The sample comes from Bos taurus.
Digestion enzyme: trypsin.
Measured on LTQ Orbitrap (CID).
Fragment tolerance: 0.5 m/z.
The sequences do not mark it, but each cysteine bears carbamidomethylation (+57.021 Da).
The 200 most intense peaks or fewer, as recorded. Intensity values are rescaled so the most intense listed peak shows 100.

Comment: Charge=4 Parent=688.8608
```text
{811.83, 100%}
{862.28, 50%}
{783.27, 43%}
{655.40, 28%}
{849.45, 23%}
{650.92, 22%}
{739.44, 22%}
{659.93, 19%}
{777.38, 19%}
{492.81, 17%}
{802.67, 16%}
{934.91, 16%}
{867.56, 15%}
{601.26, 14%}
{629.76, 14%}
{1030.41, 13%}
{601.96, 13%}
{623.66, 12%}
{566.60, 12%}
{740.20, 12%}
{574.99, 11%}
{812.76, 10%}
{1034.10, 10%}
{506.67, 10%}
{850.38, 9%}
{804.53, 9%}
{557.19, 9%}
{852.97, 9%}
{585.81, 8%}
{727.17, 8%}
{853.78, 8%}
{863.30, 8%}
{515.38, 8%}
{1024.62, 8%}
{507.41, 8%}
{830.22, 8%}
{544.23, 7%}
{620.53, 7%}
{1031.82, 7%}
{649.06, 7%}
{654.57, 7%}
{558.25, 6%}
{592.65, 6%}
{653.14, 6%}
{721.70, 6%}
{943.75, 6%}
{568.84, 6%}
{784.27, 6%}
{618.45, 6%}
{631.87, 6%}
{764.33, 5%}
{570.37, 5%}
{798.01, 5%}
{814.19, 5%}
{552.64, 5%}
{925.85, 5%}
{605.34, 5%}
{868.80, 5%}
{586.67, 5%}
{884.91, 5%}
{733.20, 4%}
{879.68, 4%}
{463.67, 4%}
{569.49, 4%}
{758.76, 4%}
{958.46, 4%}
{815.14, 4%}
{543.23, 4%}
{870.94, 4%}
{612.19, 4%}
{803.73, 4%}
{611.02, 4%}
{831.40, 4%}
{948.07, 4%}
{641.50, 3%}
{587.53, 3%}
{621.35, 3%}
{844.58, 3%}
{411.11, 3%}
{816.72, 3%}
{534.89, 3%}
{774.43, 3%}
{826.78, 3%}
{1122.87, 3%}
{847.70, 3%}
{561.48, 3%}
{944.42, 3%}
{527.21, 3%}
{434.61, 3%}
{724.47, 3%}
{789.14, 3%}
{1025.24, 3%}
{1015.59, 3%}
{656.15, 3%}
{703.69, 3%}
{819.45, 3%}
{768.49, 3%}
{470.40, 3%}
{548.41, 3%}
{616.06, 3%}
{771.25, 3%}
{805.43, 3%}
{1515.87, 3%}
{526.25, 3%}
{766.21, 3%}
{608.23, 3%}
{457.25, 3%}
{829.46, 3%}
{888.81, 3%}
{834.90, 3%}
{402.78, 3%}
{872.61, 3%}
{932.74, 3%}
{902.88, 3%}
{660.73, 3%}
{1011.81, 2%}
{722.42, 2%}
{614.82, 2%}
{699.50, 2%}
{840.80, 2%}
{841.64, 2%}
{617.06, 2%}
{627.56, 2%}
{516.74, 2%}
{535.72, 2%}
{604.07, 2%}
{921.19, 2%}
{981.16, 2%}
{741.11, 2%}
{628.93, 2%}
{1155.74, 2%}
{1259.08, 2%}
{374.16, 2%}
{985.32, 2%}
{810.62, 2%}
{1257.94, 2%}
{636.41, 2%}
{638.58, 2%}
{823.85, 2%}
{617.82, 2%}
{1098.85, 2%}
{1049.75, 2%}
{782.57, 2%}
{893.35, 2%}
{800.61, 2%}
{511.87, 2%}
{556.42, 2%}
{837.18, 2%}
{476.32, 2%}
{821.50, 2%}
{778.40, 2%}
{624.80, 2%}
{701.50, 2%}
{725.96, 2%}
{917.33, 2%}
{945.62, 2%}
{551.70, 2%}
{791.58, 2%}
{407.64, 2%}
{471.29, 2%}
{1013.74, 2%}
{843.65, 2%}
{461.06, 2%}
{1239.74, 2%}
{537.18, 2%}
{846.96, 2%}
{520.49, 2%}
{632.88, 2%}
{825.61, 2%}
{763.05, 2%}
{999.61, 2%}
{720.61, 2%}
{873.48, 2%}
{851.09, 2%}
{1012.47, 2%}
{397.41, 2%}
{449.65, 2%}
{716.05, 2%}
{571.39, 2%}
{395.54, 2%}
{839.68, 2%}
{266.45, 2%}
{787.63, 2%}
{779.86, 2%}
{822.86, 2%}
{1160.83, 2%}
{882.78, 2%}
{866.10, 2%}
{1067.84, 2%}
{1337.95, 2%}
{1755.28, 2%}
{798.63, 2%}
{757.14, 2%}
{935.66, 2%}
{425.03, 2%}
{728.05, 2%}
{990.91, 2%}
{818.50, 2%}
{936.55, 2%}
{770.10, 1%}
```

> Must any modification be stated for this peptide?
Modifications to report: none.

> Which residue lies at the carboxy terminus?
Lysine (K)

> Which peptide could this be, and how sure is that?
VPVMELPTYTGSIYPTAKPYHYPK
Reliability: confident
Runners-up: none close

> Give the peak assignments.
811.83	y14 2+
862.28	y15 2+
783.27	y13 2+
849.45	b8-H2O
739.44	y12 2+
802.67	y14-H2O 2+
934.91	y16-H2O 2+ or y16-NH3 2+
867.56	b8
601.26	y10 2+
1030.41	b9
623.66	y16-H2O 3+ or y16-NH3 3+
566.60	b10 2+
574.99	y15 3+
850.38	b8-H2O M+1
804.53	y6
852.97	y22 3+ or y15-H2O 2+
727.17	y19-H2O 3+
544.23	y4
805.43	y6 M+1
556.42	b5

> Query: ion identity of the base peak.
It is y14 2+ at m/z 811.83: the last 14 residues (GSIYPTAKPYHYPK), charge 2+.

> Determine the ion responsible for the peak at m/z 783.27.
For m/z 783.27, the assignment is y13 2+: the last 13 residues (SIYPTAKPYHYPK), charge 2+.

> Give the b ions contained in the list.
b5, b8, b9 and b10.